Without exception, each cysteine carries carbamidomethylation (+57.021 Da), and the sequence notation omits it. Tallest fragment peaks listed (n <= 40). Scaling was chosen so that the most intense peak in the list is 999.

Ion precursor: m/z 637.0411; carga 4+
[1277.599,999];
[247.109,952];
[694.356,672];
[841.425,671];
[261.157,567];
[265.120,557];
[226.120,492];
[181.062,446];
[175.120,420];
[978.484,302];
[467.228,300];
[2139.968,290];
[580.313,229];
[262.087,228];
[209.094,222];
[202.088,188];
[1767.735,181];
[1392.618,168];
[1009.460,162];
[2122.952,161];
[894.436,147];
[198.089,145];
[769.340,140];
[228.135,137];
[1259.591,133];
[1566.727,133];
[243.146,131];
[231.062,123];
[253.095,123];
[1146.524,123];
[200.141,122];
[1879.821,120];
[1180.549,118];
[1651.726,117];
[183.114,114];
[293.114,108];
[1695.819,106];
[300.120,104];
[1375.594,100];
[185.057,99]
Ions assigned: [(261.157, "y2 +NK"), (894.436, "y7"), (1009.460, "y8 +D"), (1146.524, "y9 +H"), (1566.727, "y12 +YKE"), (2139.968, "y17"), (293.114, "b2 +EY"), (1651.726, "b13"), (243.146, "y2-H2O"), (2122.952, "y17-NH3"), (265.120, "a2")]
Proposed peptide: EYIDDTNKYKEHDEYNNINK, probability 0.90
Formula: C110H161N29O41
Calculated mass: 2544.1405 Da
Protein: phosphoinositide 5-phosphatase (PF3D7_0705500, Q8IC15)
Order not fixed by the main ion series: E1-Y2, D4-K8, Y9-E11, E14-I18, N19-K20

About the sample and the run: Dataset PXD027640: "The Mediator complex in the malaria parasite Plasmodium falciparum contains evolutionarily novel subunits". Species of origin: Plasmodium falciparum 3D7. Sample details: strain: 3D7; genotype: PfMed31 HA-tagged; treatment: bait: PfMed31-HA. Protease for the digest: trypsin. Data acquired on Q Exactive.